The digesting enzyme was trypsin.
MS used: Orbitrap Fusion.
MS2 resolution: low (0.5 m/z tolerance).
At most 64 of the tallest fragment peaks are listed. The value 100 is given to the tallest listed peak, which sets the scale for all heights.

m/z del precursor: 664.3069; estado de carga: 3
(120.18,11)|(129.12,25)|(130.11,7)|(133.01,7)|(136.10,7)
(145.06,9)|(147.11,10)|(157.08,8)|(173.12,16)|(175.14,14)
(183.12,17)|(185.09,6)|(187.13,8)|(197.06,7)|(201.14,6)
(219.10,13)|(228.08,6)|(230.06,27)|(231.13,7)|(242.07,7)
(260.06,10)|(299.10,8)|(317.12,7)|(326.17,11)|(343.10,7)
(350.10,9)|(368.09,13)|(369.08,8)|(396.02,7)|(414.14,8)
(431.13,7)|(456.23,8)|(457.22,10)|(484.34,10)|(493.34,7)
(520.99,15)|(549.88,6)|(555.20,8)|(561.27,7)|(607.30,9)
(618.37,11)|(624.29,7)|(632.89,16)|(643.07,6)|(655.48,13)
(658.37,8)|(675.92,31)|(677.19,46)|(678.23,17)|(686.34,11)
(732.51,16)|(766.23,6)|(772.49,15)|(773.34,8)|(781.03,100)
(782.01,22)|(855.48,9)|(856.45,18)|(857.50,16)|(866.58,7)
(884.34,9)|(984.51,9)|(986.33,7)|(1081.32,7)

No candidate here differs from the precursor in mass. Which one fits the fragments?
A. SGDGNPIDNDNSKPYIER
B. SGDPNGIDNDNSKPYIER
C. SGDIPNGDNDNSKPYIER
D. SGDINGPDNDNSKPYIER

Candidate A, SGDGNPIDNDNSKPYIER. Totals of matched b and y ions: 12 for A, 9 for B, 8 for C and 8 for D.

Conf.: 0.99
Explained peaks: 175.14 -> y1, 677.19 -> y5, 561.27 -> y9++, 618.37 -> y10++, 675.92 -> y11++, 732.51 -> y12++, 781.03 -> y13++, 520.99 -> y13+++, 866.58 -> y15++, 145.06 -> b2, 260.06 -> b3, 317.12 -> b4, 431.13 -> b5, 493.34 -> b10++, 157.08 -> y1-H2O, 242.07 -> b3-H2O, 299.10 -> b4-H2O, 414.14 -> b5-NH3, 624.29 -> b7-NH3, 484.34 -> b10-H2O++, 1081.32 -> b11-H2O, 136.10 -> imm. Y, 678.23 -> y5 isotope